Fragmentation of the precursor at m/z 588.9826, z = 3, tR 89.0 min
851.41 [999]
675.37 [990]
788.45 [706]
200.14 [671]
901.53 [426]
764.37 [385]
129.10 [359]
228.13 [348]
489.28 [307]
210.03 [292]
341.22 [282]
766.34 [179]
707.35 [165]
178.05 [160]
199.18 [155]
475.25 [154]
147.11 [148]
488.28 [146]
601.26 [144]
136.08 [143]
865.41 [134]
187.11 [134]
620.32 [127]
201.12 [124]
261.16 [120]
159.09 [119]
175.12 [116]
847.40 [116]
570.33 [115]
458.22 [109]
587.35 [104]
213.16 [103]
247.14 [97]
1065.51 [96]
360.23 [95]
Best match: NILFVIDVSGSMWGVK - 99%
Mods: none
Chemical formula: C82H129N19O22S
Calculated mass: 1763.9280 Da
Intensity explained: 55%
Cleavages seen: 11 of 15
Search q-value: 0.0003
Protein: Inter-alpha-trypsin inhibitor heavy chain H2 (ITIH2, P19823)
Protein positions: 310-325
Precursor neutral mass: 1763.926 Da
Order taken from the database: N1-I2, D7-V8, W13-V15
Peak assignments:
- 147.11: y1
- 489.28: y4
- 620.32: y5
- 707.35: y6
- 764.37: y7
- 851.41: y8
- 1065.51: y10
- 228.13: b2
- 341.22: b3
- 488.28: b4
- 587.35: b5
- 129.10: y1-H2O
- 570.33: b5-NH3
- 200.14: a2
- 187.11: VS internal
- 213.16: VI internal
- 247.14: FV internal
- 261.16: LF internal
- 360.23: LFV internal
- 159.09: imm W
Likely interfering peptide: DM[Oxidation]ALTAFVLISLQEAK, charge 3, m/z 589.32; its peaks: y4 475.25, y6 675.37, b7 766.34, y7 788.45, b8 865.41, y8 901.53

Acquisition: The origin of the sample is Homo sapiens. Experimental condition: material: depleted plasma; treatment: adalimumab; clinical group: axial spondyloarthritis, non-responder. The proteins were cleaved with trypsin. Tandem mass spectra were obtained on Q Exactive HF.